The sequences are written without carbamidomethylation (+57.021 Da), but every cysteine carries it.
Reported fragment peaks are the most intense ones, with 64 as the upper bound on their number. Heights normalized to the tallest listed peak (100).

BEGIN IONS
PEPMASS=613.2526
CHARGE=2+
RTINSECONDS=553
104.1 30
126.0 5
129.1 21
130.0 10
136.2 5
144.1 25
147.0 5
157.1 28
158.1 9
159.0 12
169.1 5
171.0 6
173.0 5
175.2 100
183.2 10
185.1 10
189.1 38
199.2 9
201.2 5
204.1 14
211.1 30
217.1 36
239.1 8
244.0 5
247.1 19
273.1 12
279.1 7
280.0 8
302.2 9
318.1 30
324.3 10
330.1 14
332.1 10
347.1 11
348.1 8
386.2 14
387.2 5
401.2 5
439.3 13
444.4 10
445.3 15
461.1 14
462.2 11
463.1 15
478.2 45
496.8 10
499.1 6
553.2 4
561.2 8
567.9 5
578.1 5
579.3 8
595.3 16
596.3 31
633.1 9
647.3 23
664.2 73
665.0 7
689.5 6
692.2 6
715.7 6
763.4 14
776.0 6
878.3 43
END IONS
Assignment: DTMDVWCNGK, 0.99
Modified residues: only the fixed ones
Error: +0.2 ppm
Intensity explained: 44%
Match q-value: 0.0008
Order not fixed by the main ion series: D1-T2
Ions assigned:
* 104.1 = imm M
* 129.1 = y1-H2O
* 147.0 = y1
* 159.0 = imm W
* 189.1 = a2
* 204.1 = y2
* 217.1 = b2
* 318.1 = y3
* 330.1 = b3-H2O
* 348.1 = b3
* 461.1 = y4-NH3
* 463.1 = b4
* 478.2 = y4
* 647.3 = y5-NH3
* 664.2 = y5
* 665.0 = y5 13C
* 763.4 = y6
* 878.3 = y7

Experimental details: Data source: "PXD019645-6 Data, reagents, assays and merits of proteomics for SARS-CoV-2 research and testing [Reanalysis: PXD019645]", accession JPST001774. The sample was digested using trypsin. Instrument of acquisition: Orbitrap Fusion Lumos. Fragment m/z values are accurate only to about 0.5.